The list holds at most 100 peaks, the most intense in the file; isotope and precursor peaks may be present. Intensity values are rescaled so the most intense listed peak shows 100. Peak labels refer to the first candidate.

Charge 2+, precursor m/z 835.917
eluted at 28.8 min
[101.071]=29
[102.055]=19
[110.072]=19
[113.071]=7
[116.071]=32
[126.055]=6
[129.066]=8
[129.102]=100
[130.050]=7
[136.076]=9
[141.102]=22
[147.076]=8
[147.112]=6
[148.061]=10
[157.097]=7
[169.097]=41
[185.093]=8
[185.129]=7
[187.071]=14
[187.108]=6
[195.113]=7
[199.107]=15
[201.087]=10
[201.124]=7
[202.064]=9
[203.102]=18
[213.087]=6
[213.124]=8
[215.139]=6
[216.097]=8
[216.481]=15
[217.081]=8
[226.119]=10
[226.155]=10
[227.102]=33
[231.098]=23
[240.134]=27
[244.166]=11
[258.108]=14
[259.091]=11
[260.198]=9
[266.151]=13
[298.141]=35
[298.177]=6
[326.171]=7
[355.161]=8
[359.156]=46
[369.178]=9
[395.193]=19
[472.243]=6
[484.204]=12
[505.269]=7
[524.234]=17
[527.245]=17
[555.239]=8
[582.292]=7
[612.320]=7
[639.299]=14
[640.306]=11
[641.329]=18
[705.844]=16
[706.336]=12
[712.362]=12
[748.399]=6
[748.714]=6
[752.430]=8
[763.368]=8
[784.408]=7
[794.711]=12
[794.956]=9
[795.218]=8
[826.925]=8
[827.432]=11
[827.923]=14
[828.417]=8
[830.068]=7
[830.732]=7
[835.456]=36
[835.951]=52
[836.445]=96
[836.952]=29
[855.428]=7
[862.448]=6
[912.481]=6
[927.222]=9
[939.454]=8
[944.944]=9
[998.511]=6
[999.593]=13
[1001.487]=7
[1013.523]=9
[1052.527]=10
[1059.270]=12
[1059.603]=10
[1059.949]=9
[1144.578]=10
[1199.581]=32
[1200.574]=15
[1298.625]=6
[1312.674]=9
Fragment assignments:
- 148.061: y1
- 527.245: y4
- 912.481: y8
- 1013.523: y9
- 1199.581: y11
- 1312.674: y12
- 231.098: b2
- 359.156: b3
- 472.243: b4
- 1144.578: b11
- 641.329: b12++
- 705.844: b13++
- 130.050: y1-H2O
- 712.362: y13-NH3++
- 213.087: b2-H2O
- 203.102: a2
- 826.925: p-H2O++
- 101.071: immonium Q
- 102.055: immonium E
- 110.072: immonium H
- 827.432: p-H2O++ isotope
- 1200.574: y11 isotope
Proposed peptide: TEQIGETGKSIHELE
Match probability: 0.99
Formula: C70H115N19O28; Calculated monoisotopic mass: 1669.8159 Da; Backbone bonds with an ion: 9 of 14; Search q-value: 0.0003

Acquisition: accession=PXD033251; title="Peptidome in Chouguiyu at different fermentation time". Taxonomy: Siniperca chuatsi. Experimental condition: material: fermented fish (Chouguiyu); treatment: spontaneous fermentation; time: 8 days fermentation; extract: peptide extract (0.01 M HCl, ethanol deproteinised). Proteolytic digestion was not part of the sample preparation. The peptide ions were fragmented by HCD; the mass spectrometer was Q Exactive HF.